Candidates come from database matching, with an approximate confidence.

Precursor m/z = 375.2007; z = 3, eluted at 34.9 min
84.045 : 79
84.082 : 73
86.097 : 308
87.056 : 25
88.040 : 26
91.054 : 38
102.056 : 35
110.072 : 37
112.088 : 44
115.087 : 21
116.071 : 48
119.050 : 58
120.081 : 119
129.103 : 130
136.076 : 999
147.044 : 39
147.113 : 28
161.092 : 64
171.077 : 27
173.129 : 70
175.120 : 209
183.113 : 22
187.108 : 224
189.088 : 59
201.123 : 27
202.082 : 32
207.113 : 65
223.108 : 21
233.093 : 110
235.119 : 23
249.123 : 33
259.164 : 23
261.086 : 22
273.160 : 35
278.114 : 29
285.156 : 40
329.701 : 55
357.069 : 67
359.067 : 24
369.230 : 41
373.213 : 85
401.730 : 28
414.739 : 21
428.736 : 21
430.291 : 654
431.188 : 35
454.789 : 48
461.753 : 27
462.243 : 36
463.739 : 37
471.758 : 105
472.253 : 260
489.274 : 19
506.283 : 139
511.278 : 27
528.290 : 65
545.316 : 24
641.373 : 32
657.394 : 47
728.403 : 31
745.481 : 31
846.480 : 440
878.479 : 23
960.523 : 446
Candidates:
1. YNTSIDVRR	confident, 99%
Formula: C47H78N16O16
Calculated mass: 1122.5782 Da
Mass error: +1.9 ppm
Explained intensity: 68%
Bonds covered: 7 of 8
Protein match: E3 ubiquitin-protein ligase PDZRN3 (PDZRN3, Q9UPQ7)
Location: 729-737
Organism: Homo sapiens
Measured neutral mass: 1122.580 Da
Stretches of unproven order: V7-R8
Peaks accounted for: 86.097 = immonium L/I; 87.056 = immonium N; 88.040 = immonium D; 112.088 = immonium R-NH3; 136.076 = immonium Y; 161.092 = internal TS-CO; 171.077 = internal TS-H2O; 173.129 = internal SI-CO; 175.120 = y1; 183.113 = internal SI-H2O; 189.088 = internal TS; 201.123 = internal SI; 261.086 = b2-NH3; 273.160 = y4++; 278.114 = b2; 329.701 = y5++; 373.213 = y6++; 414.739 = y7-H2O++; 430.291 = y3; 471.758 = y8-H2O++; 472.253 = y8-NH3++; 528.290 = y4-NH3; 545.316 = y4; 641.373 = y5-NH3; 728.403 = y6-NH3; 846.480 = y7; 960.523 = y8

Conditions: The sample was taken from Homo sapiens. The sample: extract: MHC class I immunoprecipitated peptides. No enzymatic digestion preceded the measurement of these peptides. Analysis was carried out on orbitrap.